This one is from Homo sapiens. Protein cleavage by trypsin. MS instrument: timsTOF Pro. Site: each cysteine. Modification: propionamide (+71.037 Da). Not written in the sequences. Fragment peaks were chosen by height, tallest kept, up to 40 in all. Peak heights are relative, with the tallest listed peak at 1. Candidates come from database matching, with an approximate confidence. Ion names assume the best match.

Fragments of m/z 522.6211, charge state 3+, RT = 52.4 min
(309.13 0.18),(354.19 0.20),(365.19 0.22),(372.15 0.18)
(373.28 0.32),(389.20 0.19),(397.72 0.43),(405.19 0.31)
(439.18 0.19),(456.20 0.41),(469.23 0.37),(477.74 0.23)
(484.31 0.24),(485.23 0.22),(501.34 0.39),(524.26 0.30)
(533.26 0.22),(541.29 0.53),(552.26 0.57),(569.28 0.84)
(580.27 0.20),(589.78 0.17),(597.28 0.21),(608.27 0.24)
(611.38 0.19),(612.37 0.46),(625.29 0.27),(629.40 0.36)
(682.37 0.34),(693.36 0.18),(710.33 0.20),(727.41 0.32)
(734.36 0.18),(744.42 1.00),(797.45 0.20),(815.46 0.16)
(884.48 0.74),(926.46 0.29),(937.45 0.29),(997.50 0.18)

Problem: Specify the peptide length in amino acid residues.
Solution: Peptide length = 14 residues.

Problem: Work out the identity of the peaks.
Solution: 373.28 is y3 +LIK, 501.34 is y4 +Q, 629.40 is y5 +Q, 744.42 is y6 +D, 815.46 is y7 +A, 884.48 is y8 +S[Dehydrated], 365.19 is b3 +INH, 569.28 is b5 +GF, 682.37 is b6 +L, 937.45 is b9 +S[Dehydrated]AD, 469.23 is b9++, 533.26 is b10++ +Q, 597.28 is b11++ +Q, 484.31 is y4-NH3, 612.37 is y5-NH3, 727.41 is y6-NH3, 797.45 is y7-H2O, 405.19 is b4-NH3, 552.26 is b5-NH3, 734.36 is b7-NH3, 524.26 is b10-H2O++, 541.29 is a5, 309.13 is int NHG, 372.15 is int DQQ, 456.20 is int NHGF, 485.23 is int DQQL

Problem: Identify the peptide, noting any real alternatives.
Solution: INHGFLS[Dehydrated]ADQQLIK [fairly high]

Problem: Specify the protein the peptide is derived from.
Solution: Collagen alpha-1(XXV) chain (COL25A1, Q9BXS0), residues 170 to 183.